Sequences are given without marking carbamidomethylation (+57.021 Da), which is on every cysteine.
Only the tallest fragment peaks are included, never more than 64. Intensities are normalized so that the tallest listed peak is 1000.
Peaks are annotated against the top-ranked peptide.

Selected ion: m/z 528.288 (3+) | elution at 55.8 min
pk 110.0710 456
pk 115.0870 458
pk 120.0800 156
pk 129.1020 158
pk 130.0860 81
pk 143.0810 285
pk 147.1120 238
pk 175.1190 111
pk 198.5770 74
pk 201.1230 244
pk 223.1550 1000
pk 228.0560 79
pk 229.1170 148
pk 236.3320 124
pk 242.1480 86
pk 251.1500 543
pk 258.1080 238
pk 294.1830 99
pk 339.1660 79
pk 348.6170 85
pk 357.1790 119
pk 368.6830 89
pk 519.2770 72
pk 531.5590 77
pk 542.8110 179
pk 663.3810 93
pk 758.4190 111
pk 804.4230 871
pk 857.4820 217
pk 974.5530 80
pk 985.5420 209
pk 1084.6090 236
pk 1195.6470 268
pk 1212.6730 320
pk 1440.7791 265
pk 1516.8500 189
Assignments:
115.0870  a2
1212.6730  y10
143.0810  b2
1195.6470  y10-NH3
1440.7791  y12
258.1080  b3
147.1120  y1
1084.6090  y9
857.4820  y7
985.5420  y8
542.8110  y9++
129.1020  y1-H2O
357.1790  int. DLQ
758.4190  y6
663.3810  y11++
130.0860  y1-NH3
Peptide: AADLQVQVTREPQK
Match confidence: very high
Chemical formula: C67H115N21O23
Calculated monoisotopic mass: 1581.8475 Da
Protein's organism: Rattus norvegicus
Precursor neutral mass: 1581.842 Da
Residues whose order the peaks leave open: T9-Q13

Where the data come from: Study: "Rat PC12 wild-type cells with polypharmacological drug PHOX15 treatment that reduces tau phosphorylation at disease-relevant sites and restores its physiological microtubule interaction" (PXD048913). The sample was sourced from Rattus norvegicus. Peptides were generated by digestion with trypsin. Acquisition instrument: Q Exactive.